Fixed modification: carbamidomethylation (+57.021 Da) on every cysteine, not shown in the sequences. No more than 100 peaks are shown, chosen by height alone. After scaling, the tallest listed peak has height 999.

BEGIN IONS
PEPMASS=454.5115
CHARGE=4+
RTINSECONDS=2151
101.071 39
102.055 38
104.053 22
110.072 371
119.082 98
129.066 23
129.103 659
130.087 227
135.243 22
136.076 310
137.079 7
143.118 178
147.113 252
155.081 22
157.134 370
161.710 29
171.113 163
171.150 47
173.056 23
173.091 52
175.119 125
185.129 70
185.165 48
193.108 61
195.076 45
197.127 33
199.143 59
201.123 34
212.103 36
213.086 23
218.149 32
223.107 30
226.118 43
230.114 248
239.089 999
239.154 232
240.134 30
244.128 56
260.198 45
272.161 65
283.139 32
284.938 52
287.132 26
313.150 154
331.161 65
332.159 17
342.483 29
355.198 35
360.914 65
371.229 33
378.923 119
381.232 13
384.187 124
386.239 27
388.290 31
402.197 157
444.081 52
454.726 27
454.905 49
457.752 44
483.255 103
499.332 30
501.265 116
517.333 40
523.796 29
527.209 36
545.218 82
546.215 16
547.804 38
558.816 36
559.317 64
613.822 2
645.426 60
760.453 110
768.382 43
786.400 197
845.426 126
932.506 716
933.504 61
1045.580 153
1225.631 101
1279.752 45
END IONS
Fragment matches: 101.071 -> imm. Q | 102.055 -> imm. E | 129.103 -> y_1-18 | 130.087 -> y_1-17 | 147.113 -> y_1 | 212.103 -> b_2-18 | 213.086 -> b_2-17 | 230.114 -> b_2 | 260.198 -> y_2 | 272.161 -> int(TAV) | 313.150 -> b_3-18 | 331.161 -> b_3 | 371.229 -> int(EKI) | 384.187 -> b_4-18 | 386.239 -> int(KEK) | 388.290 -> y_3 | 402.197 -> b_4 | 457.752 -> y_8-18^2 | 483.255 -> b_5-18 | 501.265 -> b_5 | 517.333 -> y_4 | 558.816 -> y_10^2 | 645.426 -> y_5 | 760.453 -> y_6 | 932.506 -> y_8 | 933.504 -> y_8+i | 1045.580 -> y_9
Best candidate: TQTAVVVAIGDDKEKIK (prob. 99%)
PTMs: none; Molecular formula: C79H139N21O27; Error: +1.1 ppm; Intensity explained: 42%; Observed mass: 1814.017 Da; Stretches of unproven order: T1-Q2, G10-D11

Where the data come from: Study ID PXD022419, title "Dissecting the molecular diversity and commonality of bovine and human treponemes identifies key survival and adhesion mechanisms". Experimental condition: material: cell pellet. Protease used: trypsin. MS used: Q Exactive.